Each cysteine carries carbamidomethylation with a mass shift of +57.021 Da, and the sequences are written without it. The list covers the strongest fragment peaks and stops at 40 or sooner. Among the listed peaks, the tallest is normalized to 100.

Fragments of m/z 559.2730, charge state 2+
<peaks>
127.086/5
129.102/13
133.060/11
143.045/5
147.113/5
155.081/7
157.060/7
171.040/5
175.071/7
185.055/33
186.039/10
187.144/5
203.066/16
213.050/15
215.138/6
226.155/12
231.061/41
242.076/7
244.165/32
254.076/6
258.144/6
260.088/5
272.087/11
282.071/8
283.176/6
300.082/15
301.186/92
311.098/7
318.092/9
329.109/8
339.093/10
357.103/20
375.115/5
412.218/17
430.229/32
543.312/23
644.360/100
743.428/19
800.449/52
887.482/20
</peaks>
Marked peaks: 147.113 is y1, 244.165 is y2, 301.186 is y3, 430.229 is y4, 543.312 is y5, 644.360 is y6, 743.428 is y7, 800.449 is y8, 887.482 is y9, 231.061 is b2, 318.092 is b3, 375.115 is b4, 129.102 is y1-H2O, 226.155 is y2-H2O, 283.176 is y3-H2O, 412.218 is y4-H2O, 213.050 is b2-H2O, 300.082 is b3-H2O, 357.103 is b4-H2O, 203.066 is a2, 127.086 is int GP-CO, 155.081 is int GP, 187.144 is int TL-CO, 215.138 is int TL, 242.076 is int N(deam)SG-H2O, 258.144 is int GVT, 260.088 is int N(deam)SG
Peptide call: DN(deam)SGVTLEGPK
How sure: 95%
Other contenders: none close
Elemental formula: C46H76N12O20
Explained intensity: 82%
Observed mass: 1116.531 Da
Order not fixed by the main ion series: D1-N2

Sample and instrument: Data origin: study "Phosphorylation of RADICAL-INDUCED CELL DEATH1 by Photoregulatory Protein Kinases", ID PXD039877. Derived from Arabidopsis thaliana. The sample: material: recombinant GST-RCD1 protein; treatment: in vitro kinase assay with GST-PPK1; extract: TiO2 phosphopeptide enrichment. Cleaved with trypsin. Instrument: Q Exactive HF (fragmentation by HCD).